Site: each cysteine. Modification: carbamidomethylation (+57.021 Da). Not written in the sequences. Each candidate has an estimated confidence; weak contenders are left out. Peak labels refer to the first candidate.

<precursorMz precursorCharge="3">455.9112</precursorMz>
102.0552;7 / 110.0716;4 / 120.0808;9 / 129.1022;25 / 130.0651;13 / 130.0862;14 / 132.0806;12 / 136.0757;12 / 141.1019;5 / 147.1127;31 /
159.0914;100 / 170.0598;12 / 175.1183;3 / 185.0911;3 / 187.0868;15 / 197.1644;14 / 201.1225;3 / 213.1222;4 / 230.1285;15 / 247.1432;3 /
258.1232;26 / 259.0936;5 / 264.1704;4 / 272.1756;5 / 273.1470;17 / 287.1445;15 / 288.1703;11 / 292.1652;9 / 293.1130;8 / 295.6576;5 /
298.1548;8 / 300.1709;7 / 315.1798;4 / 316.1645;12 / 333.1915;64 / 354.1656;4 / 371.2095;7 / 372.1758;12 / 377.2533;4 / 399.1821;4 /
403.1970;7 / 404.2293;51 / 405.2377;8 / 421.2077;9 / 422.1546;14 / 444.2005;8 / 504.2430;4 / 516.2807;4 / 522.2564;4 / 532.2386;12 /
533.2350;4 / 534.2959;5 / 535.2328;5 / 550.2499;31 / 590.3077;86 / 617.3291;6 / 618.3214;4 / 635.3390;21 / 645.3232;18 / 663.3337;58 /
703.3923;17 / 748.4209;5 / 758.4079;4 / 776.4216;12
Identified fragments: y1 147.1127, y2 333.1915, y3 404.2293, y4 590.3077, y4++ 295.6576, y5 703.3923, b2 292.1652, b3 421.2077, b4 550.2499, b5 663.3337, b6 776.4216, y1-H2O 129.1022, y1-NH3 130.0862, y2-H2O 315.1798, y2-NH3 316.1645, y4-NH3++ 287.1445, b3-H2O 403.1970, b4-H2O 532.2386, b5-H2O 645.3232, b6-H2O 758.4079, a2 264.1704, a4 522.2564, a5 635.3390, a6 748.4209, internal WA-CO 230.1285, internal WA 258.1232, internal EE 259.0936, internal LW-CO 272.1756, internal YE 293.1130, internal LW 300.1709, internal EEL-H2O 354.1656, internal LWA 371.2095, internal EEL 372.1758, internal YEE 422.1546, internal WAW 444.2005, immonium E 102.0552, immonium Y 136.0757, immonium W 159.0914
Call: KYEELLWAWK
How sure: firm, 99%
Modified residues: none
Theoretical neutral mass: 1364.7129 Da
Precursor error: -0.8 ppm
Explained intensity: 80%
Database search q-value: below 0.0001
From protein: Angiotensin-converting enzyme (Ace, P09470)
Protein positions: 784-793

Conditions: Species of origin: Mus musculus. Sample details: genotype: wild type; material: kidney; extract: integral membrane fraction (carbonate-extracted); time: adult. The enzyme used for digestion was trypsin.